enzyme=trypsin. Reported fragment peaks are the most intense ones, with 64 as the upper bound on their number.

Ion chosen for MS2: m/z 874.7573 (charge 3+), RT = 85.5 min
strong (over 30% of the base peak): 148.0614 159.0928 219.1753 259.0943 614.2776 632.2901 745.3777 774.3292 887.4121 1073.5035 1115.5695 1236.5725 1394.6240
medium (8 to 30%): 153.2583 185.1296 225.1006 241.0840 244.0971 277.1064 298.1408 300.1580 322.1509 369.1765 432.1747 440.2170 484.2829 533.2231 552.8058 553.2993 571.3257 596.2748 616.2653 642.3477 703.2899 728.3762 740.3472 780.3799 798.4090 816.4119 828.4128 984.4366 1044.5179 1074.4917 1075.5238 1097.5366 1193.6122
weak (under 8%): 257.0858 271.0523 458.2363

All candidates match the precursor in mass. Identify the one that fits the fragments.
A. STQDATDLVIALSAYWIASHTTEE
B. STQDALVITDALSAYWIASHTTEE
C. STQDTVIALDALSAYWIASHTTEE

C: STQDTVIALDALSAYWIASHTTEE. How many b and y ions match? 12 for A, 12 for B and 16 for C.

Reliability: 99%
Assigned peaks: 148.0614 [y1 +E], 277.1064 [y2 +E], 616.2653 [y5 +HTT], 703.2899 [y6 +S], 774.3292 [y7 +A], 887.4121 [y8 +I], 1073.5035 [y9 +W], 1236.5725 [y10 +Y], 1394.6240 [y12 +SA], 432.1747 [b4], 533.2231 [b5 +T], 632.2901 [b6 +V], 745.3777 [b7 +I], 816.4119 [b8 +A], 1044.5179 [b10 +LD], 1115.5695 [b11 +A], 259.0943 [y2-H2O], 614.2776 [b6-H2O], 798.4090 [b8-H2O], 1097.5366 [b11-H2O], 185.1296 [internal IA], 225.1006 [internal SH], 300.1580 [internal ALD], 159.0928 [imm W]